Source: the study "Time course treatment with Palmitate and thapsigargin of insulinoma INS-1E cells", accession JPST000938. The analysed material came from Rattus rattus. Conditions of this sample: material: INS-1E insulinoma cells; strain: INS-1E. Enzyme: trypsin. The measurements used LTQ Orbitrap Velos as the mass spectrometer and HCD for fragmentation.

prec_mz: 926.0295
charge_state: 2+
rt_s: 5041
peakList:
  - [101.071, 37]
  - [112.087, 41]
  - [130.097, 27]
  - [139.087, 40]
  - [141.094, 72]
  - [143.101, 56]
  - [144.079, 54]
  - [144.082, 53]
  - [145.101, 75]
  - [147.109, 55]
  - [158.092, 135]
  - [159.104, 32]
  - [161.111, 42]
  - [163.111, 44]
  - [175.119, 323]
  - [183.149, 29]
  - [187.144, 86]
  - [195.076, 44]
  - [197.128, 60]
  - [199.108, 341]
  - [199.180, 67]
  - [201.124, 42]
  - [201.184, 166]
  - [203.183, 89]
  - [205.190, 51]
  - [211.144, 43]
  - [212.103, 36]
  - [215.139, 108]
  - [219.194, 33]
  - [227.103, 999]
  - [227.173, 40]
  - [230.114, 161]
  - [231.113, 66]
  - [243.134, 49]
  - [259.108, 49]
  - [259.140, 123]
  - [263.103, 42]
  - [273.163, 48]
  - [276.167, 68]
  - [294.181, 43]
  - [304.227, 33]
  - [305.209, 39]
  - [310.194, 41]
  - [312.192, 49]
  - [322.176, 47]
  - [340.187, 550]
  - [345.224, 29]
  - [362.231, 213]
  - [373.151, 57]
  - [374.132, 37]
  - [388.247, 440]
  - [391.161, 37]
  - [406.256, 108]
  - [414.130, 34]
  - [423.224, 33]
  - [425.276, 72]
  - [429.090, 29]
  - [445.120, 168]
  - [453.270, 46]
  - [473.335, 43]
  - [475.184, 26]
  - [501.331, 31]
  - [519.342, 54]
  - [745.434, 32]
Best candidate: [iTRAQ8plex]-TLPELITQFDLTR
Probability: 0.90
PTMs: an iTRAQ 8-plex tag on the N-terminus
Chemical formula: C77[13C]7H139N20[15N]O25
Mass error: -0.6 ppm
Matched intensity: 16%
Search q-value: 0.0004
Measured neutral mass: 1850.044 Da
Order not fixed by the main ion series: P3-E4, L5-L11
Marked peaks: y1 +R at 175.119; y2 +T at 276.167; b1 +[iTRAQ8plex]-T at 406.256; b2 +L at 519.342; b4 +PE at 745.434; y1-NH3 at 158.092; y2-NH3 at 259.140; b2-H2O at 501.331; imm(Q) at 101.071; imm(R-NH3) at 112.087; whole tag at 305.209